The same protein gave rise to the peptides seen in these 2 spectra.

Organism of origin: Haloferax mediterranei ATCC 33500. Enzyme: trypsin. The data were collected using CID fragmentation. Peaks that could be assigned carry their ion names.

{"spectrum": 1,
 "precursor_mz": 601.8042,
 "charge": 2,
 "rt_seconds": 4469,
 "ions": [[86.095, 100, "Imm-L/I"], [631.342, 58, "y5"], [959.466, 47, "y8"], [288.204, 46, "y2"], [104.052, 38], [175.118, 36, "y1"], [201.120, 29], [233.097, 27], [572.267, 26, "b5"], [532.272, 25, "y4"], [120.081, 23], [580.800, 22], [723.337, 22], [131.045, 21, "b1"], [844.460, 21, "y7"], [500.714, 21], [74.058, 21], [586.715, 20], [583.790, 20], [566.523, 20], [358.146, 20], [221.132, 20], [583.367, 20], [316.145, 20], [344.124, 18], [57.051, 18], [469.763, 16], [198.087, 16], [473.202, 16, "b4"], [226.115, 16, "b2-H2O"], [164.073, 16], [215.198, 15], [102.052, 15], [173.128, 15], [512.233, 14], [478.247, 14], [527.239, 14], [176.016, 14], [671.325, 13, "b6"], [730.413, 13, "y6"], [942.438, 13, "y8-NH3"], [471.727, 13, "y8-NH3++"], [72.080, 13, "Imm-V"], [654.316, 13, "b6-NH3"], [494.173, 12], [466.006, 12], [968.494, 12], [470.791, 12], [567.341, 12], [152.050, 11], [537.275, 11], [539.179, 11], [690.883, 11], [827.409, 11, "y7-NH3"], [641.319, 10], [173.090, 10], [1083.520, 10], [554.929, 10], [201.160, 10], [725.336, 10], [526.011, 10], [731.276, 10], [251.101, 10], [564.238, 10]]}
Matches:
* (carb)-SLDNVVEDIR (fairly confident, 90%)

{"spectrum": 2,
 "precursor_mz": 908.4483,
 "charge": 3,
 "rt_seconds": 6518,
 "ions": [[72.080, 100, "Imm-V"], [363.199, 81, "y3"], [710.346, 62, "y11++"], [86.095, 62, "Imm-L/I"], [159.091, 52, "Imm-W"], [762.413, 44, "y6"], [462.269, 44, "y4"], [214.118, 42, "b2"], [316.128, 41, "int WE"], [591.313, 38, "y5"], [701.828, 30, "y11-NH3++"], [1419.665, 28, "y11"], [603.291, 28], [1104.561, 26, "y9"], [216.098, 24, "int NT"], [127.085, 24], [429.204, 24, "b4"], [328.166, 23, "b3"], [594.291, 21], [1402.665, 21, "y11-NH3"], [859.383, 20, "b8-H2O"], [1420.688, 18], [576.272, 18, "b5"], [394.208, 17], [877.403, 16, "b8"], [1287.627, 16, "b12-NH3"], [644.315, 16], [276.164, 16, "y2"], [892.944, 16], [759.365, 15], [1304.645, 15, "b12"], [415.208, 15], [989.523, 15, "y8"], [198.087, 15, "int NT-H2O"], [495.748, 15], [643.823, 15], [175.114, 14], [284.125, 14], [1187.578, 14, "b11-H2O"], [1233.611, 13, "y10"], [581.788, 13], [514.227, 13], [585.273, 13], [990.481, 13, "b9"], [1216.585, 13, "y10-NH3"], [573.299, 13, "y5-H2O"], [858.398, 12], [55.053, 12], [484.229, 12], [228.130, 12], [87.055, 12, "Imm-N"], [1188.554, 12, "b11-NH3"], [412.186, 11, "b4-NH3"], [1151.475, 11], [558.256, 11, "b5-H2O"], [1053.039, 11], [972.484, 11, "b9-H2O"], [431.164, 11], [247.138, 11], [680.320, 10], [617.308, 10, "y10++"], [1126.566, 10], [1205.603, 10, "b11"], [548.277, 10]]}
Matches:
* VNNTFDSVLNTVWEDNLK(carb)EVSTR (fairly confident, 90%)

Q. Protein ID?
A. A-type ATP synthase subunit E (atpE, I3R1C8).

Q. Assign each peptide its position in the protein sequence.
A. SLDNVVEDIR (2-11), VNNTFDSVLNTVWEDNLKEVSTR (167-189).

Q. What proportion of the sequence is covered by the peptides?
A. 33 of 194 residues covered (17%).